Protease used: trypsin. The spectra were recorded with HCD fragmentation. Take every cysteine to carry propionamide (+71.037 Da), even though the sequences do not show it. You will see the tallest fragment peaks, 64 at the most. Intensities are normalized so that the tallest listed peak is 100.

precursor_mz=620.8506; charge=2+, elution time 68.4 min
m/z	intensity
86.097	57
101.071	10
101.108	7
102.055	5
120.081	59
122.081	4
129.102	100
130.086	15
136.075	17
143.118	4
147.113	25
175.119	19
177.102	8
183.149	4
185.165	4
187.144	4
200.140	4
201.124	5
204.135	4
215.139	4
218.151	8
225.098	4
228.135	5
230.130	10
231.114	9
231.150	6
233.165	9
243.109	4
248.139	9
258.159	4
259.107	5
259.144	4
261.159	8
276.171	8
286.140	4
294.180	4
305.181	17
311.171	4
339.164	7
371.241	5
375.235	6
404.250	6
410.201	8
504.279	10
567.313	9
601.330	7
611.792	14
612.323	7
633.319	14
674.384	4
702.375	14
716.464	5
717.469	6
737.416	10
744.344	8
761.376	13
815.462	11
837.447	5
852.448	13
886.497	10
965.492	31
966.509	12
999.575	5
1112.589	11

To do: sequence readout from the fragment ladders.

The precursor at m/z 620.8506, charge 2+, has a neutral mass of 1239.687 Da.

From a start of water plus a proton (19.018), the y ions read from the C-terminal end:
y1 147.113: +128.095 = K
y2 218.151: +71.038 = A
y3 305.181: +87.030 = S
y4 404.250: +99.069 = V
y5 567.313: +163.063 = Y
y7 737.416: +170.103 = a gap (could be A + V, or G + L/I, in either order)
y8 852.448: +115.032 = D
y10 1112.589: +260.141 = a gap (could be F + L/I, in either order)
The whole peptide (MH+) lies 128.10 above the last y ion, matching K

We read the b series from the N-terminus, starting from a proton (1.007):
b2 276.171: +275.164 = a gap (could be F + K, in either order)
b4 504.279: +228.108 = a gap (could be D + L/I, or E + V, or M + P, in either order)
b6 674.384: +170.105 = a gap (could be A + V, or G + L/I, in either order)
b7 837.447: +163.063 = Y

The complement of y 1112.589 lies 147.06 from b 276.171: F
The complement of y 852.448 lies 113.08 from b 276.171: L/I

So far the sequence reads KFLD[gap 170.105]YVSAK, with masses in place of the unread parts. L stands for leucine or isoleucine, which have the same mass.

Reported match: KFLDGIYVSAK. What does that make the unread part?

Gap 170.105 -> GI (170.106)
The whole peptide comes to 1239.686 Da, against 1239.687 measured.

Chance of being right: 0.99
What each peak is:
86.097	L/I immonium
101.108	a1
120.081	F immonium
129.102	y1-H2O
130.086	y1-NH3
136.075	Y immonium
147.113	y1
200.140	y2-H2O
201.124	y2-NH3
218.151	y2
233.165	internal FL-CO
258.159	b2-H2O
259.144	b2-NH3
261.159	internal FL
276.171	b2
286.140	internal LDG
305.181	y3
371.241	b3-H2O
404.250	y4
504.279	b4
567.313	y5
674.384	b6
737.416	y7
837.447	b7
852.448	y8
1112.589	y10